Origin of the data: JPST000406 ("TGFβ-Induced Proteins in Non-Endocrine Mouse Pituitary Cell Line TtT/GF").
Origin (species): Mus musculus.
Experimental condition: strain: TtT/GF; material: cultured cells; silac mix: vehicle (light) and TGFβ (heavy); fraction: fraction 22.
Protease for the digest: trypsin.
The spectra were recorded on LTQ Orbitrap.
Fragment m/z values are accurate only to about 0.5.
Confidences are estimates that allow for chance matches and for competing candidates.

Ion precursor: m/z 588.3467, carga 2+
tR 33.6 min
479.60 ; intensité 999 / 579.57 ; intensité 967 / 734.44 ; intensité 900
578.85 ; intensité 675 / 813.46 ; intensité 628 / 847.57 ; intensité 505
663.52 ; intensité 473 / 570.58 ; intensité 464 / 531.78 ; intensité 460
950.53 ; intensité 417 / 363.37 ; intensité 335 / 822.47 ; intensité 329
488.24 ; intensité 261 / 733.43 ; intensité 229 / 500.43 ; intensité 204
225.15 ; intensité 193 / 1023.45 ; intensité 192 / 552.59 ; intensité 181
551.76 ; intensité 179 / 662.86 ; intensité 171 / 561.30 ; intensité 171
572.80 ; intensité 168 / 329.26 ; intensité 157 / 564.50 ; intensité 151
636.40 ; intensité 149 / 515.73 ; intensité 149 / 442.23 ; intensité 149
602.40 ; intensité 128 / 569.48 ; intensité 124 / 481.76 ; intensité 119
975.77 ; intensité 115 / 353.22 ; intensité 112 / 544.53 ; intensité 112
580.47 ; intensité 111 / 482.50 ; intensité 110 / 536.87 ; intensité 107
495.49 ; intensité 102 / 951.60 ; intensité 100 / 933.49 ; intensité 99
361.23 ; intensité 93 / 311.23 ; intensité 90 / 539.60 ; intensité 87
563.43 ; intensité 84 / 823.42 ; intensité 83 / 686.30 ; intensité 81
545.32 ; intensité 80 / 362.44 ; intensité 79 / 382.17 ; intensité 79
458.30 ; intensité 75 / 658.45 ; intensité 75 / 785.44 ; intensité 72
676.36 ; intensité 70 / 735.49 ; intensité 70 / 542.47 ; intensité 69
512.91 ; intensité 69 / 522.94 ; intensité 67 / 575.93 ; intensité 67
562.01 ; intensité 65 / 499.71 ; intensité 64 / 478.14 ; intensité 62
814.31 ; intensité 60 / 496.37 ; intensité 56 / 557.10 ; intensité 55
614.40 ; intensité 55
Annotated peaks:
- 363.37: y3 +PLK(+6)
- 500.43: y4 +H
- 663.52: y5 +Y
- 734.44: y6 +A
- 847.57: y7 +L
- 975.77: y8 +Q
- 531.78: y9 2+ +S
- 329.26: b3 +LSQ
- 442.23: b4 +L
- 676.36: b6 +AY
- 813.46: b7 +H
- 522.94: y9-H2O 2+
- 311.23: b3-H2O
- 658.45: b6-H2O
- 785.44: a7
- 579.57: precursor-H2O 2+
- 735.49: y6 13C
- 814.31: b7 13C
Best match: LSQLAYHPLK(+6) (0.99)
Elemental formula: C49[13C]6H88N14O14
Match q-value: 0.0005
Species: Mus musculus
Order not fixed by the main ion series: P8-K10